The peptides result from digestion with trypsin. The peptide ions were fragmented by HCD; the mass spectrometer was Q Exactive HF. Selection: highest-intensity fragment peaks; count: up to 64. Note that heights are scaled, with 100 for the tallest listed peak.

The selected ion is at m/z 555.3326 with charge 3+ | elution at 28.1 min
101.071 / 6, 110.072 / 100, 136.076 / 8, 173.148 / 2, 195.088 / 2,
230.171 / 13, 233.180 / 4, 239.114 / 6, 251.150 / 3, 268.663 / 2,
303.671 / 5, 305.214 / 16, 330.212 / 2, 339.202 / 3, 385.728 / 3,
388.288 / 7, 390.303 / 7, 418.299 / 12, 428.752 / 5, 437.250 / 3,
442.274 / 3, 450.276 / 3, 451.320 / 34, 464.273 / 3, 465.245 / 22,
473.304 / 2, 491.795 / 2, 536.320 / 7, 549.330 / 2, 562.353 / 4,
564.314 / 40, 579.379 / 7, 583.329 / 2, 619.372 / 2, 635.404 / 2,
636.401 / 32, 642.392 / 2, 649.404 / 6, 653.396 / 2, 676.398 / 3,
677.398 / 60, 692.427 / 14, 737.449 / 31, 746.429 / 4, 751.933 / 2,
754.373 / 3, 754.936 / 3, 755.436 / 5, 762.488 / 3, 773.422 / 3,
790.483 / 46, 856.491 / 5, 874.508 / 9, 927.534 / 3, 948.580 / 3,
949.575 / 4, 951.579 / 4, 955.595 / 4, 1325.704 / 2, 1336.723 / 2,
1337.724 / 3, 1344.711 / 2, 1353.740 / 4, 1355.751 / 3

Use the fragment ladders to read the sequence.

The neutral mass is 1662.976 Da for the 3+ precursor at m/z 555.3326.

Reading the y ions from the C-terminus, with water plus a proton (19.018) as the start:
y1 451.320: +432.302 = K(+304.21)
y2 579.379: +128.059 = Q
y3 636.401: +57.022 = G
y4 737.449: +101.048 = T
y5 874.508: +137.059 = H
Interval from the last y ion to the full peptide (MH+): 789.48 = a gap, not read here

b ions read from the N-terminal end; the starting point is a proton (1.007):
b1 465.245: +464.238 = C(+57.02) with the terminal +304.21
b2 564.314: +99.069 = V
b3 677.398: +113.084 = L/I
b4 790.483: +113.085 = L/I
b5 927.534: +137.051 = H

The peptide that matches is [TMTpro]-C[Carbamidomethyl]VLLHTGQK[TMTpro], with a calculated mass of 1662.974 Da. Telling L from I takes more than these masses.

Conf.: confident
Labelled peaks:
- 451.320: y_1+
- 579.379: y_2+
- 636.401: y_3+
- 737.449: y_4+
- 874.508: y_5+
- 465.245: b_1+
- 564.314: b_2+
- 677.398: b_3+
- 790.483: b_4+
- 927.534: b_5+
- 464.273: b_5++
- 562.353: y_2-NH3+
- 619.372: y_3-NH3+
- 856.491: y_5-H2O+
- 428.752: y_5-H2O++
- 437.250: a_1+
- 536.320: a_2+
- 649.404: a_3+
- 762.488: a_4+
- 549.330: precursor-H2O+++
- 239.114: internal-HT
- 251.150: internal-LH
- 101.071: imm Q
- 110.072: imm H
- 305.214: tag ion